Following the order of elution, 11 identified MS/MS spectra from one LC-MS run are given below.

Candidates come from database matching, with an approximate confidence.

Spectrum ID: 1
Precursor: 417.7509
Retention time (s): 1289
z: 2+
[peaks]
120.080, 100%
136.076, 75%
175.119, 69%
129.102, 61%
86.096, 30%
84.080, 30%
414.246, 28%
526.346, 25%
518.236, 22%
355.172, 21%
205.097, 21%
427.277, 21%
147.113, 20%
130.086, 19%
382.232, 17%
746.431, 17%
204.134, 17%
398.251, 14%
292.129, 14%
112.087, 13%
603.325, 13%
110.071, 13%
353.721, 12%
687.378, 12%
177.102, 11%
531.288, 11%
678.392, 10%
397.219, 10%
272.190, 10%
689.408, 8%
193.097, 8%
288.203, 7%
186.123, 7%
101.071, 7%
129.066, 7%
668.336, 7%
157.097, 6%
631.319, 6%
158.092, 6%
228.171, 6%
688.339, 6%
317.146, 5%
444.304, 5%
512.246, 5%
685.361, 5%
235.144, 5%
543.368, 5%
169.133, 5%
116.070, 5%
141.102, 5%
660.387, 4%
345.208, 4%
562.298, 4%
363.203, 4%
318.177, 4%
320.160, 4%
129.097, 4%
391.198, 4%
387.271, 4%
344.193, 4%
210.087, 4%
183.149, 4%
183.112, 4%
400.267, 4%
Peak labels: imm. L/I at 86.096 | a2 at 101.071 | imm. R-NH3 at 112.087 | b2 at 129.066 | imm. Y at 136.076 | y1-NH3 at 158.092 | y1 at 175.119 | y4++ at 272.190 | b3 at 292.129 | internal GYV at 320.160 | y5-NH3++ at 345.208 | y5++ at 353.721 | a4 at 363.203 | y6++ at 382.232 | b4 at 391.198 | y3-NH3 at 427.277 | y3 at 444.304 | y4-NH3 at 526.346 | y4 at 543.368 | b6 at 660.387 | y5-NH3 at 689.408 | y6-NH3 at 746.431
Top candidate: AGYVIRR - 0.99
Modified residues: none

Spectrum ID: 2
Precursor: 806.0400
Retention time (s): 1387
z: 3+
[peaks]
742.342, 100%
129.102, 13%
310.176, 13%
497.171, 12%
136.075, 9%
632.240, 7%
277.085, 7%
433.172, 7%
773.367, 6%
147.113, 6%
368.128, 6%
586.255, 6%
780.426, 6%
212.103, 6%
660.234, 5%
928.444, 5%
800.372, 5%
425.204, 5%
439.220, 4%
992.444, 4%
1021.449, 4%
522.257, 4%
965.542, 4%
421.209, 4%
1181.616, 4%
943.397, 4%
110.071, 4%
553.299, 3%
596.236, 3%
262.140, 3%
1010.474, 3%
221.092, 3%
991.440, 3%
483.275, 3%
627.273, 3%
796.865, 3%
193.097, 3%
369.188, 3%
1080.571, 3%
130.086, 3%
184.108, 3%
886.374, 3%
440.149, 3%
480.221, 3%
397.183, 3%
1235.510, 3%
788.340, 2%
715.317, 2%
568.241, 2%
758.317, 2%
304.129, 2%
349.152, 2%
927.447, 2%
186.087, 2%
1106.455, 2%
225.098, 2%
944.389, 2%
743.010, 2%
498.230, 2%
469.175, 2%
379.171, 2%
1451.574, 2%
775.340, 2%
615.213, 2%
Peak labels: imm. H at 110.071 | y1-H2O at 129.102 | y1-NH3 at 130.086 | imm. Y at 136.075 | y1 at 147.113 | y2 at 262.140 | internal QGY at 349.152 | a4 at 369.188 | b4-H2O at 379.171 | b4 at 397.183 | y3 at 425.204 | b5-H2O at 480.221 | y9++ at 483.275 | b5 at 498.230 | y4 at 553.299 | b6 at 627.273 | b7 at 758.317 | y7 at 780.426 | parent-NH3+++ at 800.372 | b8 at 886.374 | b9 at 943.397 | y9 at 965.542 | y18++ at 1010.474 | y10 at 1080.571 | b10 at 1106.455 | y11 at 1181.616 | b11 at 1235.510 | b13 at 1451.574
Top candidate: ATSHTEMQGYETDGKGGIKYDK - 0.99
Modified residues: none

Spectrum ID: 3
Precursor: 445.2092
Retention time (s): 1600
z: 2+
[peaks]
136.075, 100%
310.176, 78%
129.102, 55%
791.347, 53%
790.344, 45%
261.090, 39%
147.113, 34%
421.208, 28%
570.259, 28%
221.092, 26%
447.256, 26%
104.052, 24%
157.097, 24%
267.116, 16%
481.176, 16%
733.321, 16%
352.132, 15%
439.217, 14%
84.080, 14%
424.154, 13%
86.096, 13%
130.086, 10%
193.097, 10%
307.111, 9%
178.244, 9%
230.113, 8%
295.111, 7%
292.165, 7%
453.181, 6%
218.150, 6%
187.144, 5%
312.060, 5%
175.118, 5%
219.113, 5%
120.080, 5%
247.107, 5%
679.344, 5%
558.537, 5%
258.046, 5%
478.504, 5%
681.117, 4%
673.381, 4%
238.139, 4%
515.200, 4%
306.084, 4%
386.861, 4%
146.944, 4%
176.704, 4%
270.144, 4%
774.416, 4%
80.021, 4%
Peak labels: imm. K-NH3 at 84.080 | imm. M at 104.052 | a2 at 129.102 | y1-NH3 at 130.086 | imm. Y at 136.075 | y1 at 147.113 | b2 at 157.097 | internal GY-CO at 193.097 | internal GY at 221.092 | internal ME at 261.090 | internal YM-CO at 267.116 | a3 at 292.165 | internal YM at 295.111 | y2 at 310.176 | internal GYM at 352.132 | y3-H2O at 421.208 | internal YME at 424.154 | y3 at 439.217 | internal GYME at 481.176 | y4 at 570.259 | y5 at 733.321 | y6 at 790.344
Top candidate: VGYMEYK - 0.99
Modified residues: none

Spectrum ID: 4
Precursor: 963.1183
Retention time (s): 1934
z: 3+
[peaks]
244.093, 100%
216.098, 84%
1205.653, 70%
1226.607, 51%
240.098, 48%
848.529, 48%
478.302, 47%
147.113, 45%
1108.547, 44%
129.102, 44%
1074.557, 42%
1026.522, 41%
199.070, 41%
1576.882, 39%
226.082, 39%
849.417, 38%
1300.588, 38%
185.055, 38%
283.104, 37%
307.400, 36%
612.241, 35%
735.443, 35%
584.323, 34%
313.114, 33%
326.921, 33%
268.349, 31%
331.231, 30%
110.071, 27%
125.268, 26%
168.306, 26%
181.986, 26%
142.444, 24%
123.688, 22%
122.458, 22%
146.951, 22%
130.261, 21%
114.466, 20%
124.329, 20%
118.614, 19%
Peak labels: y1-H2O at 129.102 | y1 at 147.113 | a2 at 216.098 | b2-H2O at 226.082 | b2 at 244.093 | y3 at 331.231 | y4 at 478.302 | y6 at 735.443 | y7 at 848.529 | y19++ at 1108.547 | y10 at 1205.653
Top candidate: NEQGNETSM(ox)M(ox)SALEKNQDLKEFALK - 0.90
Modified residues: oxidation on M9 and oxidation on M10

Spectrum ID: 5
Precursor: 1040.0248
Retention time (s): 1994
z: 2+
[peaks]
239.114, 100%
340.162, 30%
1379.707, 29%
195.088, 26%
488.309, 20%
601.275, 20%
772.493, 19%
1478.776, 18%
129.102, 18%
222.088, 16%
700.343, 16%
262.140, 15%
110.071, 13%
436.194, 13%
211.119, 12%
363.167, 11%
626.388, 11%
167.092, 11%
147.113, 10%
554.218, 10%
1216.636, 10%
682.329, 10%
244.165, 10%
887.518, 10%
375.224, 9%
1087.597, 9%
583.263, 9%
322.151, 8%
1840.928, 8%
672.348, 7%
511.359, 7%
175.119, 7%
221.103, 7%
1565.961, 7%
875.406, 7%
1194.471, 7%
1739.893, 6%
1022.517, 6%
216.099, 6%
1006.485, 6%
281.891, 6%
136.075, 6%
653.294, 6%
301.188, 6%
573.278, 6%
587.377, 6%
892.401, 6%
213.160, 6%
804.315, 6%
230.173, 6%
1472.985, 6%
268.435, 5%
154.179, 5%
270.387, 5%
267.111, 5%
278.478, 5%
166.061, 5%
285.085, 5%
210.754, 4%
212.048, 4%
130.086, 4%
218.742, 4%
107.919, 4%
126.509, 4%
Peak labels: imm. H at 110.071 | y1-H2O at 129.102 | y1-NH3 at 130.086 | imm. Y at 136.075 | y1 at 147.113 | a2 at 211.119 | internal VL at 213.160 | internal TN at 216.099 | b2-H2O at 221.103 | b2 at 239.114 | y2 at 262.140 | b3-H2O at 322.151 | b3 at 340.162 | internal TNF at 363.167 | y3 at 375.224 | b4-H2O at 436.194 | y4 at 488.309 | a5 at 573.278 | b5-H2O at 583.263 | y5 at 587.377 | b5 at 601.275 | a6 at 672.348 | b6-H2O at 682.329 | b6 at 700.343 | y7 at 772.493 | y8 at 887.518 | y10 at 1087.597 | y11 at 1216.636 | y12 at 1379.707 | y13 at 1478.776 | y15 at 1739.893 | y16 at 1840.928
Top candidate: THTNFVYEEADGKVLLDK - 0.99
Modified residues: none

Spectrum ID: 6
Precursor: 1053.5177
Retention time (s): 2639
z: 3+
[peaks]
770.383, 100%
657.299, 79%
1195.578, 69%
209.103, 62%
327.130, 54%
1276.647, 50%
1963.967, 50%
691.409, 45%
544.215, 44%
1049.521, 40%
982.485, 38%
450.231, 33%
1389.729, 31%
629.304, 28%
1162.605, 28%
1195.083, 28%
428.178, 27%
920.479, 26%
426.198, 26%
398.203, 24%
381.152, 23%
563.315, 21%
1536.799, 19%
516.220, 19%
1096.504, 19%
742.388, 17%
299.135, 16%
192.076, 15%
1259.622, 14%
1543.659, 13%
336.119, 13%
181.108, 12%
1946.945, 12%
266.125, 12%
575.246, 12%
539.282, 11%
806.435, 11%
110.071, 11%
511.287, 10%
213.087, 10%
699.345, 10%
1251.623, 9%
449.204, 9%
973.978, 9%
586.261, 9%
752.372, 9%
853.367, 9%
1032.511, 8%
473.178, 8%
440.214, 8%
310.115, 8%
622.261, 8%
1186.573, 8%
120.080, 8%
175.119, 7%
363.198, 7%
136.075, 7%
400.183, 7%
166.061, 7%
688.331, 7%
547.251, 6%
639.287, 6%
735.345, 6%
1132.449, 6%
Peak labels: imm. H at 110.071 | imm. F at 120.080 | imm. Y at 136.075 | y1 at 175.119 | a2 at 181.108 | b2 at 209.103 | internal PD at 213.087 | b3 at 266.125 | internal PSN at 299.135 | internal HGD at 310.115 | internal PDN at 327.130 | internal GDY at 336.119 | y3 at 363.198 | b4 at 381.152 | internal NVPS at 398.203 | internal PDNV at 426.198 | internal PSNE at 428.178 | internal LPDN at 440.214 | internal GDYI at 449.204 | y4 at 450.231 | internal HGDY at 473.178 | a5 at 516.220 | b5 at 544.215 | y5 at 563.315 | internal PSNEF at 575.246 | a6 at 629.304 | b6-H2O at 639.287 | b6 at 657.299 | internal PSNEFL at 688.331 | y6 at 691.409 | a7 at 742.388 | b7-H2O at 752.372 | b7 at 770.383 | y7 at 806.435 | y8 at 920.479 | y17-NH3++ at 973.978 | y17++ at 982.485 | y9 at 1049.521 | b10 at 1096.504 | y10 at 1162.605 | y21-NH3++ at 1186.573 | y21++ at 1195.083 | b11 at 1195.578 | y22++ at 1251.623 | y11-NH3 at 1259.622 | y11 at 1276.647 | y12 at 1389.729 | y13 at 1536.799 | y17-NH3 at 1946.945 | y17 at 1963.967
Top candidate: AHGDYILPDNVPSNEFLNLENDKISTSR - 0.99
Modified residues: none

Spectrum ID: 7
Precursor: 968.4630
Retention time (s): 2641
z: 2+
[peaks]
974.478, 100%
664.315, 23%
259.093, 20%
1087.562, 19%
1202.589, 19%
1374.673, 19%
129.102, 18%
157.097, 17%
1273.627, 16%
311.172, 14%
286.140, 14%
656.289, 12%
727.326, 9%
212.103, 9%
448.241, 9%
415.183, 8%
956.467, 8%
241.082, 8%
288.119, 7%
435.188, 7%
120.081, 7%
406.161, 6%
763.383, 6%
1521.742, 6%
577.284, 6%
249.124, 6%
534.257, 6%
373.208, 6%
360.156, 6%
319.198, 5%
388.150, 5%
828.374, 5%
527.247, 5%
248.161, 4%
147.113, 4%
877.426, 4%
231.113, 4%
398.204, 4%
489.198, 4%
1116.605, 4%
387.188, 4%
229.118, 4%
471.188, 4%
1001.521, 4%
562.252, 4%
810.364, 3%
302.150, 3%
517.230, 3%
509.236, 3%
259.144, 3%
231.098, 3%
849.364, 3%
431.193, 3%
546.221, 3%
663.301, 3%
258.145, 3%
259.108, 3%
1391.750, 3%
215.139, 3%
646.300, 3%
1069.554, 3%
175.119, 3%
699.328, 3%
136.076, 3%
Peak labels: imm. F at 120.081 | a2 at 129.102 | y1 at 147.113 | b2 at 157.097 | internal PN at 212.103 | internal VE at 229.118 | internal EE-CO at 231.098 | internal FT-H2O at 231.113 | internal EE-H2O at 241.082 | y2 at 248.161 | internal FT at 249.124 | a3 at 258.145 | internal EE at 259.093 | b3 at 286.140 | internal TAD at 288.119 | internal PNV at 311.172 | y3 at 319.198 | a4 at 387.188 | internal EEF-H2O at 388.150 | internal PNVS at 398.204 | internal EEF at 406.161 | b4 at 415.183 | internal FTAD at 435.188 | y4 at 448.241 | internal PNVSE at 527.247 | a5 at 534.257 | b5 at 562.252 | y5 at 577.284 | y6-H2O at 646.300 | internal PNVSEE at 656.289 | b6 at 663.301 | y6 at 664.315 | y7 at 763.383 | b8 at 849.364 | y8 at 877.426 | y9-H2O at 956.467 | y9 at 974.478 | y10-H2O at 1069.554 | y10 at 1087.562 | y11 at 1202.589 | y12 at 1273.627 | y13 at 1374.673 | y14 at 1521.742
Top candidate: GVEEFTADIPNVSEEATK - 0.99
Modified residues: none

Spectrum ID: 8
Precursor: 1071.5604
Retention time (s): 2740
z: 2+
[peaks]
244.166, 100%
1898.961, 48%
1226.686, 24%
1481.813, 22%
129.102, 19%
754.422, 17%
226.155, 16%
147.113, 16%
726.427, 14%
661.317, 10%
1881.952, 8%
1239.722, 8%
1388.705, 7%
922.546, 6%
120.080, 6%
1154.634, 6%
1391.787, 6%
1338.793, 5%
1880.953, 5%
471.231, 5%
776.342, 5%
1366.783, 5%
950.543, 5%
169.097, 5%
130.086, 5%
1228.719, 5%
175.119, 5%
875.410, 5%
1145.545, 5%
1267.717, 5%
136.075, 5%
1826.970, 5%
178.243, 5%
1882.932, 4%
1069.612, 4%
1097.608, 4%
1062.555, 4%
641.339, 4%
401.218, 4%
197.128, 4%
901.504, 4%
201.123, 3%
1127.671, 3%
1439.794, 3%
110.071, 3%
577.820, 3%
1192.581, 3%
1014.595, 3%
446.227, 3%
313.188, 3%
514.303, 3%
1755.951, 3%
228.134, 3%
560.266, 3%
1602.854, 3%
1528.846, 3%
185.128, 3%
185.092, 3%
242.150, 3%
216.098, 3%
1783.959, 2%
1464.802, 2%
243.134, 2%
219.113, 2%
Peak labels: imm. F at 120.080 | y1-H2O at 129.102 | y1-NH3 at 130.086 | y1 at 147.113 | internal PV at 197.128 | internal TN at 216.098 | y2-H2O at 226.155 | y2 at 244.166 | internal PVFG at 401.218 | y4 at 446.227 | b4 at 471.231 | internal PVFGI at 514.303 | y5 at 560.266 | b11++ at 577.820 | b6 at 641.339 | y6 at 661.317 | a7 at 726.427 | b7 at 754.422 | y7 at 776.342 | y8 at 875.410 | a9 at 922.546 | b9 at 950.543 | parent-H2O++ at 1062.555 | a10 at 1069.612 | b10 at 1097.608 | b11 at 1154.634 | y11 at 1192.581 | a12 at 1239.722 | b12 at 1267.717 | a13 at 1338.793 | b13 at 1366.783 | y13 at 1388.705 | b14 at 1481.813 | b18-H2O at 1880.953 | b18-H2O isotope at 1881.952 | b18 at 1898.961
Top candidate: EANRLGIPVFGIVDTNSDPK - 0.98
Modified residues: none

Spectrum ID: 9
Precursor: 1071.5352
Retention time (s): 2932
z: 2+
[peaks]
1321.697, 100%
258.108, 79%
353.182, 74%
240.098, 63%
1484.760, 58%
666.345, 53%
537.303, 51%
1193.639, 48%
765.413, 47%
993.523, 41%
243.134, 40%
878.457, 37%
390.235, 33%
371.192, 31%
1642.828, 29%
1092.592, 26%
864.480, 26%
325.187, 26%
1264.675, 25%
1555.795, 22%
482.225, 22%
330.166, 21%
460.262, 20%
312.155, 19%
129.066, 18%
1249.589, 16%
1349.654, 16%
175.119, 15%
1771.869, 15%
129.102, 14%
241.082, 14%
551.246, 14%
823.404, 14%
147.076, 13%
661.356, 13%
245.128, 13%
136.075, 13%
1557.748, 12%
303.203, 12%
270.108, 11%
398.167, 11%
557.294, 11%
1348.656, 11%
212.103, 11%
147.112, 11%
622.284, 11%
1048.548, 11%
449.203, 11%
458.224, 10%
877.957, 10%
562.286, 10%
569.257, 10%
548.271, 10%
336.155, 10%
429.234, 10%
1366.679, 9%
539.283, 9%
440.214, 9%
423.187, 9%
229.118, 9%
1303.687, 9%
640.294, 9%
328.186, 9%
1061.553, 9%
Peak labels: internal GA at 129.066 | y1-H2O at 129.102 | imm. Y at 136.075 | y1 at 147.112 | internal VE at 229.118 | b2-H2O at 240.098 | b2-NH3 at 241.082 | internal LE at 243.134 | b2 at 258.108 | y3 at 303.203 | internal LES-H2O at 312.155 | internal VEV at 328.186 | internal LES at 330.166 | b3-H2O at 353.182 | b3 at 371.192 | y4 at 390.235 | internal TVEV at 429.234 | internal QLES at 458.224 | b4-H2O at 482.225 | y5 at 537.303 | b5-H2O at 569.257 | b6-H2O at 640.294 | y13++ at 661.356 | y6 at 666.345 | y7 at 765.413 | y8 at 864.480 | y9 at 993.523 | y10 at 1092.592 | y11 at 1193.639 | y12 at 1264.675 | y13-H2O at 1303.687 | y13 at 1321.697 | y14 at 1484.760 | y15 at 1555.795 | y16 at 1642.828 | y17 at 1771.869
Top candidate: EQLESAYGATVEVVEFSGVK - 0.99
Modified residues: none

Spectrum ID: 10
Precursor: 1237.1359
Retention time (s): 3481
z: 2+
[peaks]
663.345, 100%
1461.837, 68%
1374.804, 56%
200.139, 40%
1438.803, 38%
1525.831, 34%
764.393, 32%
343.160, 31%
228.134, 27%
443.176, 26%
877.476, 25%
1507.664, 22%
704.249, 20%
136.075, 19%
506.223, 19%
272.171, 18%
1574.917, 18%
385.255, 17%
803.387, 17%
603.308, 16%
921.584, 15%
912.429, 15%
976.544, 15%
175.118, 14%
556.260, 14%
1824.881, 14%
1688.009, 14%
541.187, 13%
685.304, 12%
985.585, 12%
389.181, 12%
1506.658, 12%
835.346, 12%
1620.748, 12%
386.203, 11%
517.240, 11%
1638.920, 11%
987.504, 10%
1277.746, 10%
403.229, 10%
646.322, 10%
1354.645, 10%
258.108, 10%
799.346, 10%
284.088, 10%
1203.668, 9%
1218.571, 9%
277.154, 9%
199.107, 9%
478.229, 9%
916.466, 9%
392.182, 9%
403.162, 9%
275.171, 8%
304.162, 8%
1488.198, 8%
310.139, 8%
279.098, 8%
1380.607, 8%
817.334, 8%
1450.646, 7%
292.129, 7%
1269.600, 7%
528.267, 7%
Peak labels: imm. Y at 136.075 | y1 at 175.118 | y2 at 272.171 | b3-H2O at 284.088 | y3 at 385.255 | b5-H2O at 541.187 | b6-H2O at 704.249 | b7-H2O at 817.334 | b7 at 835.346 | y9-CH4SO at 921.584 | y9 at 985.585 | y13-CH4SO at 1277.746 | y14-CH4SO at 1374.804 | y14 at 1438.803 | y15-CH4SO at 1461.837 | y15 at 1525.831 | y16-CH4SO at 1574.917 | y16 at 1638.920 | y17-CH4SO at 1688.009
Top candidate: EGDEQYLISPGALDM(ox)GGLLILPR - 0.90
Modified residues: oxidation on M15
Probably mixed in: NIDYIIPANDDAKDSVEVILGAC(cam)C(cam)AAIAEGLEER, charge 3, m/z 1235.60; its peaks: b2 at 228.134 | y2 at 304.162 | b3 at 343.160 | b4 at 506.223 | y5 at 603.308 | y7 at 803.387 | y8 at 916.466 | y9 at 987.504 | y11 at 1218.571 | y14 at 1506.658

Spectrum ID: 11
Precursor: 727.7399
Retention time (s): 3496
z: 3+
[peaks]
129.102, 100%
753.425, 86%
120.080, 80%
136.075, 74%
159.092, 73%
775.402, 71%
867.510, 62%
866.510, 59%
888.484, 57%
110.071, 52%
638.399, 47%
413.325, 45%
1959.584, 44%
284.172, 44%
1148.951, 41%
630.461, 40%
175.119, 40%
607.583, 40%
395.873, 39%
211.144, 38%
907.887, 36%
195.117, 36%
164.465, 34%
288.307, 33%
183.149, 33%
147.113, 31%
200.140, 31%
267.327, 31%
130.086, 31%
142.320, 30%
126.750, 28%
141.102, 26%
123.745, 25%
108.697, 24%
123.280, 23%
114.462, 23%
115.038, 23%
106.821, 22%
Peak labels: imm. H at 110.071 | imm. F at 120.080 | y1-H2O at 129.102 | y1-NH3 at 130.086 | y1 at 147.113 | imm. W at 159.092 | b2 at 200.140 | y2 at 284.172 | y6 at 638.399 | y7 at 753.425 | b7 at 775.402 | y8 at 866.510 | y8 isotope at 867.510 | b8 at 888.484
Top candidate: AKDFELAIQWLIDAGIIHK - 0.90
Modified residues: none

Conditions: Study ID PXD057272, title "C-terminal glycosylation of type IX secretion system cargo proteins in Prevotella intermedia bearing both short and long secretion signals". The sample under study is from Prevotella intermedia ATCC 25611 = DSM 20706. Conditions of this sample: strain: ATCC 25611; medium: brain-heart infusion and tryptic soy broth with hemin, vitamin K and cysteine; time: 24 h growth. Proteins were subjected to digestion with trypsin. The mass spectrometer used for acquisition was Orbitrap Fusion Lumos.